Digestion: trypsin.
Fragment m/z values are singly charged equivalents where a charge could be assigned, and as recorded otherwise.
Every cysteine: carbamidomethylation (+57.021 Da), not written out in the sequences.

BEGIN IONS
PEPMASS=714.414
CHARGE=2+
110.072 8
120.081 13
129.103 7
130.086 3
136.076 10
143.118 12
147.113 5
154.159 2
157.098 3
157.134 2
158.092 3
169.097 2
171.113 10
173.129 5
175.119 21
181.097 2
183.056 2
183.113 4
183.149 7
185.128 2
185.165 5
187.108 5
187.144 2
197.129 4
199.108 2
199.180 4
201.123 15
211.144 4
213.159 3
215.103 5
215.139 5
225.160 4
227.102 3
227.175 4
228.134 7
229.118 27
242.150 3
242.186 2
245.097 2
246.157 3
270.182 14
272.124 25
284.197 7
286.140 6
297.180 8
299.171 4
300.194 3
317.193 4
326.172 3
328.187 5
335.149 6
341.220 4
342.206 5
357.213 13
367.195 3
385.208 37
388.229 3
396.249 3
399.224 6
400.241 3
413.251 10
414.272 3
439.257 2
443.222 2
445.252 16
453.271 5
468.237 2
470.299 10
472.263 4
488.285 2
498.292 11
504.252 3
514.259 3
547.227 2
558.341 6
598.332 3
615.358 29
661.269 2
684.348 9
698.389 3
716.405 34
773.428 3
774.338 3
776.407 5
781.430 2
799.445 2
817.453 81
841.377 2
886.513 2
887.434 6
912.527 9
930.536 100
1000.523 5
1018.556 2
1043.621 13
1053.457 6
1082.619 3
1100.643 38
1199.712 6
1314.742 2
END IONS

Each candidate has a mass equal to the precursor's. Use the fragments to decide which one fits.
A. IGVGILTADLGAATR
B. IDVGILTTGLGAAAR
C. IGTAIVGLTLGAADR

Answer: B

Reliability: 99%
Fragment annotation:
930.536  y10
817.453  y9
1100.643  y12
385.208  b4
716.405  y8
615.358  y7
229.118  b2
272.124  int(DVG)
175.119  y1
445.252  y5
201.123  a2
270.182  int(VGI)
1043.621  y11
357.213  a4
143.118  int(GI-CO)
498.292  b5
470.299  a5
171.113  int(GI)
912.527  y10-H2O
228.134  int(GLG)
129.103  int(VG-CO)
284.197  int(GIL)
1199.712  y13
558.341  y6
328.187  b3
215.139  int(LT)
215.103  int(DV)
187.108  int(DV-CO)
199.180  int(IL-CO)
299.171  int(GLGA)
197.129  int(LT-H2O)
227.175  int(IL)
317.193  y3
246.157  y2
300.194  a3
158.092  y1-NH3
367.195  b4-H2O
388.229  y4
157.098  int(VG)
242.150  int(LGA)
698.389  y8-H2O
598.332  y7-NH3
799.445  y9-H2O
1314.742  y14
187.144  int(LT-CO)